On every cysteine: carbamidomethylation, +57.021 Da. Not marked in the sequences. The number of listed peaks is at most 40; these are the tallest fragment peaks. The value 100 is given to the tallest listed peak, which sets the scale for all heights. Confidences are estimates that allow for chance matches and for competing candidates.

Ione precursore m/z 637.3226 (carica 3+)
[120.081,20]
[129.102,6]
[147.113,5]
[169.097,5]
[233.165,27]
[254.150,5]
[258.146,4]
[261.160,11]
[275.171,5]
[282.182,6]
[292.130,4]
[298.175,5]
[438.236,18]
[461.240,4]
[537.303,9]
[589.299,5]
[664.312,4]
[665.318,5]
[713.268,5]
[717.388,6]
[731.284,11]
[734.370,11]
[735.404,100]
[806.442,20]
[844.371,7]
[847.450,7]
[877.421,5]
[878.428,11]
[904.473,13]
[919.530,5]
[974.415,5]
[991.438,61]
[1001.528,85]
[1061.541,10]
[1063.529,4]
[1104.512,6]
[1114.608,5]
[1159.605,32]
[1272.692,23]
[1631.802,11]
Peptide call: FLEDKNEDIAPTVYQK
Posterior probability: 0.99
Close rivals: none
Mods: none
Precursor error: -0.5 ppm
Share of listed intensity explained: 59%
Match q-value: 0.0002
Observed mass: 1908.946 Da
Peak identities:
120.081 → Imm-F
129.102 → y1-H2O
147.113 → y1
169.097 → int(AP)
233.165 → a2
258.146 → y2-NH3
261.160 → b2
275.171 → y2
282.182 → int(IAP)
292.130 → int(YQ)
298.175 → int(PTV)
438.236 → y3
461.240 → int(PTVY)
537.303 → y4
589.299 → int(PTVYQ)
717.388 → y6-H2O
735.404 → y6
806.442 → y7
919.530 → y8
974.415 → b8-NH3
991.438 → b8
1104.512 → b9
1631.802 → y14-H2O

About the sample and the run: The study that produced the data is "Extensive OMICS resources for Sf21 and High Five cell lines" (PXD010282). The study's record names Spodoptera frugiperda and Trichoplusia ni. Sample conditions: strain: High Five; material: cells; extract: tryptic peptides, high pH reversed-phase prefractionated; method: MaxQuant Andromeda peak list, HCD FTMS. Cleavage enzyme: trypsin. Note that fragments of known charge are reported as if singly charged.